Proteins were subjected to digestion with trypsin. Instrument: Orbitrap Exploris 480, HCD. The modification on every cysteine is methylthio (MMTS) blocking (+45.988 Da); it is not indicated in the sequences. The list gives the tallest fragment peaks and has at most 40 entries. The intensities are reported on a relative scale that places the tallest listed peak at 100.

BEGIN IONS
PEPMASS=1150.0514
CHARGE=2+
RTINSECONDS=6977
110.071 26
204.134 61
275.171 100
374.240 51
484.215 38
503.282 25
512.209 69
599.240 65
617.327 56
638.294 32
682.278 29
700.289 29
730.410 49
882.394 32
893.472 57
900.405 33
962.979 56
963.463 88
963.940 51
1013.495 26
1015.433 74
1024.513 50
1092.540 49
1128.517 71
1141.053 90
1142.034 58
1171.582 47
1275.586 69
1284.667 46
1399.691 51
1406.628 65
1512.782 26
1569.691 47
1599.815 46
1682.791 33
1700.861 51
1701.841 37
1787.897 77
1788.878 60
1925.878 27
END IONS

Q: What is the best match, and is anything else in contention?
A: DGTTHSTSLDLFMYLNEVAGK
Confidence: almost certain
Could also be: -

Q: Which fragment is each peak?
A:
- 204.13: y2
- 275.17: y3
- 374.24: y4
- 503.28: y5
- 617.33: y6
- 730.41: y7
- 893.47: y8
- 1024.51: y9
- 1171.58: y10
- 1284.67: y11
- 1399.69: y12
- 1512.78: y13
- 1599.82: y14
- 1700.86: y15
- 1787.90: y16
- 962.98: y17 2+
- 1013.50: y18 2+
- 1092.54: y20 2+
- 512.21: b5
- 599.24: b6
- 700.29: b7
- 900.41: b9
- 1015.43: b10
- 1128.52: b11
- 1275.59: b12
- 638.29: b12 2+
- 1406.63: b13
- 1569.69: b14
- 1925.88: b17
- 682.28: b7-H2O
- 882.39: b9-H2O
- 484.22: a5
- 1141.05: precursor-H2O 2+
- 110.07: immonium H

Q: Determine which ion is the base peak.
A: The peak at m/z 275.171 is assigned to y3, which represents the last 3 residues (AGK), charge 1+.

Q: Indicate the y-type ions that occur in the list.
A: y2, y3, y4, y5, y6, y7, y8, y9, y10, y11, y12, y13, y14, y15, y16, y17, y18 and y20.

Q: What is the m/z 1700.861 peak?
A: The peak at m/z 1700.861 is y15: the last 15 residues (TSLDLFMYLNEVAGK), charge 1+.